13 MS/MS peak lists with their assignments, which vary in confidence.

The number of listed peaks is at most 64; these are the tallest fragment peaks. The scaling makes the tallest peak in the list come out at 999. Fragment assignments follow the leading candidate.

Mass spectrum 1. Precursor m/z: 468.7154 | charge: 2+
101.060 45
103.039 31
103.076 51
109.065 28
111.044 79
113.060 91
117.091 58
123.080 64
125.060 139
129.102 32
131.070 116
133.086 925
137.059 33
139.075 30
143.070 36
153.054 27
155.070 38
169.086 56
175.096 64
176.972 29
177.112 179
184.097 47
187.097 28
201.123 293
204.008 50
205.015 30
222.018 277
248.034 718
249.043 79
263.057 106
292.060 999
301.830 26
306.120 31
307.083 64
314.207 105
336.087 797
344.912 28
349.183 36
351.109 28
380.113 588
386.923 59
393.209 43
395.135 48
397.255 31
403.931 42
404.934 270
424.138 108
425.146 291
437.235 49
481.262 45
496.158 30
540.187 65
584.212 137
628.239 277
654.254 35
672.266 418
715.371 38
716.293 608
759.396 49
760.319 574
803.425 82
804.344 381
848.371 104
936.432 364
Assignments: none
Peptide call: none found
Measured neutral mass: 935.416 Da

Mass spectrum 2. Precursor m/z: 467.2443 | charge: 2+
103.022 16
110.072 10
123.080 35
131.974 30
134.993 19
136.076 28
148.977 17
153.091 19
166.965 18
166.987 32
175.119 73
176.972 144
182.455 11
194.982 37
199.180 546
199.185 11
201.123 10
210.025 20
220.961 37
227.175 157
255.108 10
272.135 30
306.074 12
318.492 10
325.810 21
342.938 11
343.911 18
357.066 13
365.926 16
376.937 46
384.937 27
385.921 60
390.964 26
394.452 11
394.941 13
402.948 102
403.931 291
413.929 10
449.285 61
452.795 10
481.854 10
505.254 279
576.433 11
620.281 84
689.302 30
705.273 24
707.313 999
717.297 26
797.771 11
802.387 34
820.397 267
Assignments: none
Peptide call: none found
Measured neutral mass: 932.474 Da

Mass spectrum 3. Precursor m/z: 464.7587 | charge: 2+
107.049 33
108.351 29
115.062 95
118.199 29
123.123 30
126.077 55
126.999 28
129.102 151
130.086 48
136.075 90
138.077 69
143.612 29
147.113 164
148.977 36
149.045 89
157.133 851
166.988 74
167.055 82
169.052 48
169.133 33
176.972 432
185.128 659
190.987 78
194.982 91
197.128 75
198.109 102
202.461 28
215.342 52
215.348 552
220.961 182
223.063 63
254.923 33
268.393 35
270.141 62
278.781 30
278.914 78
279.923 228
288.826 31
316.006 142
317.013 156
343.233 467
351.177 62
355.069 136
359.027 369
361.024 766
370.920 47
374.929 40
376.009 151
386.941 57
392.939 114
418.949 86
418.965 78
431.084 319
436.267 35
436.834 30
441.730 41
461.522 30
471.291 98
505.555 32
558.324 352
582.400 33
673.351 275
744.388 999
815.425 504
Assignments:
mz,ion
147.113,y1
343.233,y3
471.291,y5
558.324,y6
673.351,y7
744.388,y8
815.425,y9
185.128,b2
129.102,y1-H2O
130.086,y1-NH3
157.133,a2
169.133,internal PV-CO
197.128,internal PV
Peptide call: LAADSGAPVK (99%)
Precursor error: +0.3 ppm
Bond coverage: 7 of 9
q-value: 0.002
Taxon: Synechocystis sp.
Measured neutral mass: 927.503 Da

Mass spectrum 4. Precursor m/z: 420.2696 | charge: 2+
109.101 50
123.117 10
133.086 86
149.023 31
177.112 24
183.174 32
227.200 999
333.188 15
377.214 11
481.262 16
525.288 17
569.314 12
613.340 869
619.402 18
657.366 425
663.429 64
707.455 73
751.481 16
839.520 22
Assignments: none
Peptide call: unknown
Measured neutral mass: 838.525 Da

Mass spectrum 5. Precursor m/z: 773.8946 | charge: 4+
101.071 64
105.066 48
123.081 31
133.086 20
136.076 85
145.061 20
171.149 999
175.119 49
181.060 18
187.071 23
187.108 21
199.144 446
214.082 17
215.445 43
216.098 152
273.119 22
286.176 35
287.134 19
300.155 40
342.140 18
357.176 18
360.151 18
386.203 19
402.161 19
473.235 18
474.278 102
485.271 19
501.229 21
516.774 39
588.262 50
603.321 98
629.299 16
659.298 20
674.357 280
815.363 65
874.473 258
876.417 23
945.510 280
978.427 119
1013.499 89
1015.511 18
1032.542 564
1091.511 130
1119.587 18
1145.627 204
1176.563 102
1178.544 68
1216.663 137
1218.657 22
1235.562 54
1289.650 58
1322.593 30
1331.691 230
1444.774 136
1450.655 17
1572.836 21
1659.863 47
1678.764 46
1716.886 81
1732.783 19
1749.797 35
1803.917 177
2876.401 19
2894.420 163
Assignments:
mz,ion
175.119,y1
474.278,y4
603.321,y5
674.357,y6
874.473,y8
945.510,y9
1032.542,y10
516.774,y10^2+
1145.627,y11
1216.663,y12
1331.691,y13
1444.774,y14
1572.836,y15
1659.863,y16
1716.886,y17
1803.917,y18
2894.420,y28
199.144,b2
286.176,b3
485.271,b5
1013.499,b10
1176.563,b11
1289.650,b12
1015.511,y10-NH3
2876.401,y28-H2O
171.149,a2
145.061,internal SG
187.071,internal AD
187.108,internal VS
216.098,internal SQ
273.119,internal GSQ
287.134,internal SQA
300.155,internal LDA
357.176,internal QLD
360.151,internal SGSQ
386.203,internal VSQA
402.161,internal SQAD
101.071,imm. Q
136.076,imm. Y
Peptide call: VVSQADARGEYLSGSQLDALSATVAEGNKR (99%)
Precursor error: -1.3 ppm
Bond coverage: 20 of 29
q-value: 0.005
Taxon: Synechocystis sp.
Measured neutral mass: 3091.549 Da

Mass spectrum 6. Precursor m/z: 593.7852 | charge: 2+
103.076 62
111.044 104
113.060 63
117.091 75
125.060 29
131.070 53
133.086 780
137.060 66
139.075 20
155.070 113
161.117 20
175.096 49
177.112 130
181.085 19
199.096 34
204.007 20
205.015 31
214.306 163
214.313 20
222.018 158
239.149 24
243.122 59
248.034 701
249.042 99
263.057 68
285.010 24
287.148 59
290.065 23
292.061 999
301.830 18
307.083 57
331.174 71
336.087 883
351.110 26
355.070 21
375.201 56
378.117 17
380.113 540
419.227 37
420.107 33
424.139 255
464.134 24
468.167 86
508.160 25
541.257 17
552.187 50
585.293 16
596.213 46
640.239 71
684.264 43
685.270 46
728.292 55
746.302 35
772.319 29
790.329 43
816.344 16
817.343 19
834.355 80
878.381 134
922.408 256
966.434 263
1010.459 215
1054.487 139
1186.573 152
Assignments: none
Peptide call: none found
Measured neutral mass: 1185.556 Da

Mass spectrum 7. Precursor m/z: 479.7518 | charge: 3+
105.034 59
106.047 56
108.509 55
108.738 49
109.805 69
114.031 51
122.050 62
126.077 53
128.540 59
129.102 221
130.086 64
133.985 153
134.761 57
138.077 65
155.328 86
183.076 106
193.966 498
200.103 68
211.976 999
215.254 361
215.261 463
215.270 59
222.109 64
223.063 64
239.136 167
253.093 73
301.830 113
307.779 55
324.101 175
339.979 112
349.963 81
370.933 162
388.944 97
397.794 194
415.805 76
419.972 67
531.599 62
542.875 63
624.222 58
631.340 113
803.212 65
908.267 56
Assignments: none
Peptide call: no confident match
Measured neutral mass: 1436.234 Da

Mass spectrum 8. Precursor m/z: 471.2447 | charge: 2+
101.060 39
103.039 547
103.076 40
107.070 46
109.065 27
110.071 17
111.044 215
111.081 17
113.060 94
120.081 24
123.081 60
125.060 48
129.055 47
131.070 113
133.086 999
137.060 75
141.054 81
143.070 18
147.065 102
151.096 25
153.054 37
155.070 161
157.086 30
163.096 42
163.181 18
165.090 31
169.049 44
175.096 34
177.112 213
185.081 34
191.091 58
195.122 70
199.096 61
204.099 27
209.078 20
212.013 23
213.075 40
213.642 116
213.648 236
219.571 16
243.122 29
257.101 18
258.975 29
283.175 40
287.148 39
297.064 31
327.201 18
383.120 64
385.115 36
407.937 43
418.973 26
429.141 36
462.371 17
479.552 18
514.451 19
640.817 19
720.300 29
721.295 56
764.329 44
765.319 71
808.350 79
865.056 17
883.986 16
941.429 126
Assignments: none
Peptide call: no reliable match
Measured neutral mass: 940.475 Da

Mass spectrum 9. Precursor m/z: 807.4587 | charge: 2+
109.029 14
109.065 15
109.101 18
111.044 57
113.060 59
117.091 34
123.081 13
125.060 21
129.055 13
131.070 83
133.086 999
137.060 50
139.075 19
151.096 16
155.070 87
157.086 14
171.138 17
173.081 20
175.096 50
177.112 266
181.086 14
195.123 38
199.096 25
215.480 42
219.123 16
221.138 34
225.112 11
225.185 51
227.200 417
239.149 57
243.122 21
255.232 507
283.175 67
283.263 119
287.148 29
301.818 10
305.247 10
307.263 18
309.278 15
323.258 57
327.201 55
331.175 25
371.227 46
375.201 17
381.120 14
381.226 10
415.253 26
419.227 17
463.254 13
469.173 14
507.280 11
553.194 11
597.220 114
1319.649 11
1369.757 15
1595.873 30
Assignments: none
Peptide call: unidentified
Measured neutral mass: 1612.903 Da

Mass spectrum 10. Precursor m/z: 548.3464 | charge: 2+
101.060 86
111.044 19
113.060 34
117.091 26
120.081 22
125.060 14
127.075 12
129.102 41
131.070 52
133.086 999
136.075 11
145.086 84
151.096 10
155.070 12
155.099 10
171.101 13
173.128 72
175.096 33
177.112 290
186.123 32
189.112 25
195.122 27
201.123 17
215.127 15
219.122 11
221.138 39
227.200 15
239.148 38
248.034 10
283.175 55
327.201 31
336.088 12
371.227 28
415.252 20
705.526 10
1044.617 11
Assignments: none
Peptide call: unassigned
Measured neutral mass: 1094.678 Da

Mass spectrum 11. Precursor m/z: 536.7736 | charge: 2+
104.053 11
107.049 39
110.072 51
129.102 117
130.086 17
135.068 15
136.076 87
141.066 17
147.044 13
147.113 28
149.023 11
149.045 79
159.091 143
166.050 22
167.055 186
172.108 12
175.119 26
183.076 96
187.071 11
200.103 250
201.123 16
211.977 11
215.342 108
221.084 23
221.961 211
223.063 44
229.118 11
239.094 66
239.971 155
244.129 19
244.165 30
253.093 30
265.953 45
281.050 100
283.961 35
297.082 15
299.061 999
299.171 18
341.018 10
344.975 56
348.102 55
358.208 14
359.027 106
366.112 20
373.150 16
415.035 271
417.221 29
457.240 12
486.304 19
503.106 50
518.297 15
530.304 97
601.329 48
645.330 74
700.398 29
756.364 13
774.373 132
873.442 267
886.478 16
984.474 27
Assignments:
mz,ion
175.119,y1
417.221,y4
530.304,y5
645.330,y6
774.373,y7
873.442,y8
200.103,b2
299.171,b3
756.364,y7-H2O
984.474,y9-NH3
183.076,b2-NH3
172.108,a2
Peptide call: AQVEDINGAR (95%)
Precursor error: +1.6 ppm
Bond coverage: 6 of 9
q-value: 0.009
Taxon: Synechocystis sp.
Measured neutral mass: 1071.533 Da

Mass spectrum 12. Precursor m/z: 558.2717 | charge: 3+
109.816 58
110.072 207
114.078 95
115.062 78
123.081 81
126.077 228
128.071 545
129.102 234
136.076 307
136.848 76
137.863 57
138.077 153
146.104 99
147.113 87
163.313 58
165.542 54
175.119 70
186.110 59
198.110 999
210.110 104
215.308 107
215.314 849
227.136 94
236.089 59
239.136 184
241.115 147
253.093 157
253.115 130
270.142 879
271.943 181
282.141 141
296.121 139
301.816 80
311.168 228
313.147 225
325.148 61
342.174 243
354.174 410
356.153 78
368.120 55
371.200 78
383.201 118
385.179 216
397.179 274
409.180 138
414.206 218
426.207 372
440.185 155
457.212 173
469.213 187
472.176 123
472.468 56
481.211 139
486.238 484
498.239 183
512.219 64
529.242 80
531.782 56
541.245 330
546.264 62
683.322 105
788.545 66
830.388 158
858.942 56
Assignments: none
Peptide call: not identified
Measured neutral mass: 1671.793 Da

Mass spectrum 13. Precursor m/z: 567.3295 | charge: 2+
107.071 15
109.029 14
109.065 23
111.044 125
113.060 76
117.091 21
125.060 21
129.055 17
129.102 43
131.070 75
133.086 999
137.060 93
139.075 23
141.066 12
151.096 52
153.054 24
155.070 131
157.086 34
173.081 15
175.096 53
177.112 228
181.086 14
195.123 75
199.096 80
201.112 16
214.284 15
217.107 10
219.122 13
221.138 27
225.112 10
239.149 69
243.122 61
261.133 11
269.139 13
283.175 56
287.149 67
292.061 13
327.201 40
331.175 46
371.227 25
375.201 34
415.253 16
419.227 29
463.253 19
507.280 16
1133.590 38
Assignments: none
Peptide call: no confident match
Measured neutral mass: 1132.644 Da

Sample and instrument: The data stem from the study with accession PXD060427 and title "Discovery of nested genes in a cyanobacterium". The sample was obtained from Synechocystis sp. PCC 6803. The study combined ribosome profiling and deep proteomics to identify nested genes in the cyanobacterium Synechocystis sp. PCC 6803. FLAG-tagged proteins, including nested-gene products and their host-gene products, with sfGFP-FLAG as control, were expressed from a rhamnose-inducible plasmid and subjected to anti-FLAG co-immunoprecipitation in triplicate. High-density culture, rhamnose induction 24 h, bead lysis, DDM solubilisation, anti-FLAG M2 co-IP, FLAG peptide elution; Lys-C/trypsin digestion, StageTip cleanup; EASY-nLC 1200 C18 36 min gradient, Q Exactive HF DDA top7 HCD. Protease: trypsin. Acquisition instrument: Q Exactive HF. Note that fragments of known charge are reported as if singly charged.